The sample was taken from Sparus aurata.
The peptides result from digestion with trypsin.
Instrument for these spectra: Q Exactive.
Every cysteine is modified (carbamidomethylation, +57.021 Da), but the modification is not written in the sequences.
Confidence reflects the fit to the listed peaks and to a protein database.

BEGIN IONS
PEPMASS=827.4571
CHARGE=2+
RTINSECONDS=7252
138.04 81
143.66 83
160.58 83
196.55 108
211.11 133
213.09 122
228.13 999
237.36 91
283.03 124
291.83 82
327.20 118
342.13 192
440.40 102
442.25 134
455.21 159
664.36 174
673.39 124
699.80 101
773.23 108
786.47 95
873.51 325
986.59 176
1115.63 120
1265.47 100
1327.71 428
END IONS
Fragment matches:
673.39	y6
786.47	y7
873.51	y8
986.59	y9
1115.63	y10
1327.71	y12
664.36	y12^2
228.13	b2
327.20	b3
211.11	b2-17
213.09	int PD
342.13	int PDE
455.21	int PDEI
Peptide call: INVPDEISLGQDIIK - 99%
Molecular formula: C73H124N18O25; Calculated mass: 1652.8985 Da; Intensity explained: 73%; Bond coverage: 7 of 14; Protein's organism: Sparus aurata; Measured neutral mass: 1652.900 Da